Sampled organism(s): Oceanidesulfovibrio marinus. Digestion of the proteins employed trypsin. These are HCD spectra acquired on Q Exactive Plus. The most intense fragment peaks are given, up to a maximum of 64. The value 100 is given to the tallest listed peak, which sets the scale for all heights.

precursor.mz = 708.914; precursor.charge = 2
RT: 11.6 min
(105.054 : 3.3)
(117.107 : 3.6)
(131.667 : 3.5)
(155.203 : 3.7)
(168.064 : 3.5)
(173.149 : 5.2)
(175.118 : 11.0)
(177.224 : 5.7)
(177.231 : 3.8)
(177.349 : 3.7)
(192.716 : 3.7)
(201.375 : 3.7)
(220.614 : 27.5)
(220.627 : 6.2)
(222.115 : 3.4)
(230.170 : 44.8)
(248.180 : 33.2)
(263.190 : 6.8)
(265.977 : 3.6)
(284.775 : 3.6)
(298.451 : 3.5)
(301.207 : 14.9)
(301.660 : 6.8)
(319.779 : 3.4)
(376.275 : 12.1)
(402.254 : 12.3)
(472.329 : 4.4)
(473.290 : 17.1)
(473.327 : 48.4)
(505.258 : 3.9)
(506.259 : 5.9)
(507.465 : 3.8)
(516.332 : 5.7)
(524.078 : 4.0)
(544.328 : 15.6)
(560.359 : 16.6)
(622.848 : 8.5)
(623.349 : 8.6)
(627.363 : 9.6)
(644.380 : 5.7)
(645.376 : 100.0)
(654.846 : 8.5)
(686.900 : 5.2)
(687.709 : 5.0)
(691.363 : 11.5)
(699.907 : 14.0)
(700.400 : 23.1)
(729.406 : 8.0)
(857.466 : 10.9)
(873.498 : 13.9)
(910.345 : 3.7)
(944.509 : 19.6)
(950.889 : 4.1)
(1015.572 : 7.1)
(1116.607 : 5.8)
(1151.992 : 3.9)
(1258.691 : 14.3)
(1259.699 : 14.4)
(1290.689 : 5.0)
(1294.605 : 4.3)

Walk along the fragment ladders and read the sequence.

The 2+ precursor ion, m/z 708.914, has neutral mass 1415.813 Da.

y ions read from the C-terminal end; the starting point is water plus a proton (19.018):
y1 376.275: +357.257 = K(+229.16)
y2 473.327: +97.052 = P
y3 560.359: +87.032 = S
y? 873.498: +313.139 = a gap, left open
y? 1015.572: +142.074 = tentatively A + A
Remainder from the last y ion to MH+: 401.25 = a gap (could be A + T, after taking off the terminal +229.16, in either order)

The b ladder begins at 1.007 (a proton) and is read from the N-terminus:
b1 301.207: +300.200 = A with the terminal +229.16
b2 402.254: +101.047 = T
b3 473.290: +71.036 = A
b4 544.328: +71.038 = A
b6 729.406: +185.078 = a gap (could be A + N, or G + Q, in either order)
b7 857.466: +128.060 = Q
Whole peptide (MH+, less water) minus the last b ion: 541.34 = a gap, left open

So far the sequence reads [TMT6plex]-ATAA[gap 185.078]QSPK[TMT6plex], with masses in place of the unread parts.

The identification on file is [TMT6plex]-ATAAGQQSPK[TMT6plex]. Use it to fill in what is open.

GQ weighs 185.080, for the gap of 185.078.
Calculated mass 1415.814 Da; observed 1415.813 Da.

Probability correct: 99%
Fragment assignments: 376.275 = y1 +K[TMT6plex]; 473.327 = y2 +P; 560.359 = y3 +S; 873.498 = y6 +GQQ; 1015.572 = y8 +AA; 301.207 = b1 +[TMT6plex]-A; 402.254 = b2 +T; 473.290 = b3 +A; 544.328 = b4 +A; 729.406 = b6 +GQ; 857.466 = b7 +Q; 516.332 = a4; 699.907 = p-H2O++; 700.400 = p-NH3++; 230.170 = whole tag